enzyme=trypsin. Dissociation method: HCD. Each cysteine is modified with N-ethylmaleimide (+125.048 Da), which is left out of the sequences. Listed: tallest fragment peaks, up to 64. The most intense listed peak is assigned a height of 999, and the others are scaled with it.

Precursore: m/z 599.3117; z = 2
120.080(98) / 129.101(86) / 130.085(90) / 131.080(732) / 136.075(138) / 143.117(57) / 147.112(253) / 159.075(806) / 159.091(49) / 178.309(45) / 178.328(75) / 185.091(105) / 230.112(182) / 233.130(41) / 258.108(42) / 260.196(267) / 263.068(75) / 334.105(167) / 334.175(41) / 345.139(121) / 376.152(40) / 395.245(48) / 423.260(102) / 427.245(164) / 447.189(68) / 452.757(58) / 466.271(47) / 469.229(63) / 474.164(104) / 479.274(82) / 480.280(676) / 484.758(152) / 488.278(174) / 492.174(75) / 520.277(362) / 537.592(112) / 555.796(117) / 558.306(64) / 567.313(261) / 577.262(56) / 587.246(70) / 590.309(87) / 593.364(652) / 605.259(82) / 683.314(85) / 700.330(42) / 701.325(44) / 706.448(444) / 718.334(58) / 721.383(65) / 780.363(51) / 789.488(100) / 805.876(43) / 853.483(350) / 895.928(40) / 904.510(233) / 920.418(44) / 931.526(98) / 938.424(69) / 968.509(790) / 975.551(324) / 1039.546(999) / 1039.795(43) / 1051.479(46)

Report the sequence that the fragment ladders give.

Given a precursor m/z of 599.3117 and a charge of 2+, the neutral mass equals 1196.609 Da.

The y-ion series, read from the C-terminus, with a start of 19.018 (water plus a proton):
y1 147.112: +128.094 = K
y2 260.196: +113.084 = L/I
y3 423.260: +163.064 = Y
y4 480.280: +57.020 = G
y5 593.364: +113.084 = L/I
y6 706.448: +113.084 = L/I
y7 853.483: +147.035 = M(+15.99)
y8 968.509: +115.026 = D
y9 1039.546: +71.037 = A
Subtracting the last y ion from MH+: 158.07 = possibly A + S, or G + T

b series, N-terminal residue first, counted from a proton (1.007):
b2 159.075: +158.068 = possibly A + S, or G + T
b3 230.112: +71.037 = A
b4 345.139: +115.027 = D
b5 492.174: +147.035 = M(+15.99)
b6 605.259: +113.085 = L/I
b 938.424: +333.165 = possibly F + W
Whole peptide (MH+, less water) minus the last b ion: 241.18 = possibly K + L/I

The steps fix <gap 158.068>ADM[Oxidation]LLGYLK, where a mass stands for residues that they leave open. L is written for L/I.

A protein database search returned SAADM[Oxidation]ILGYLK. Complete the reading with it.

158.068 Da is SA, whose residues add up to 158.069.
Calculated mass 1196.611 Da; observed 1196.609 Da.

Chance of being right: 99%
Assignments:
| m/z | ion |
|---|---|
| 129.10 | y1-H2O |
| 130.09 | y1-NH3 |
| 131.08 | a2 |
| 136.08 | Y immonium |
| 147.11 | y1 |
| 159.08 | b2 |
| 230.11 | b3 |
| 258.11 | int. AAD |
| 260.20 | y2 |
| 263.07 | int. DM[Oxidation] |
| 334.11 | int. ADM[Oxidation] |
| 334.18 | int. LGY |
| 345.14 | b4 |
| 376.15 | int. DM[Oxidation]I |
| 395.25 | y7-CH4SO^2 |
| 423.26 | y3 |
| 427.25 | y7^2 |
| 447.19 | int. ADM[Oxidation]I |
| 452.76 | y8-CH4SO^2 |
| 474.16 | b5-H2O |
| 480.28 | y4 |
| 484.76 | y8^2 |
| 488.28 | y9-CH4SO^2 |
| 492.17 | b5 |
| 520.28 | y9^2 |
| 555.80 | y10^2 |
| 567.31 | prec-CH4SO^2 |
| 577.26 | a6 |
| 587.25 | b6-H2O |
| 590.31 | prec-H2O^2 |
| 593.36 | y5 |
| 605.26 | b6 |
| 700.33 | b7-H2O |
| 706.45 | y6 |
| 789.49 | y7-CH4SO |
| 853.48 | y7 |
| 904.51 | y8-CH4SO |
| 920.42 | b9-H2O |
| 938.42 | b9 |
| 968.51 | y8 |
| 975.55 | y9-CH4SO |
| 1039.55 | y9 |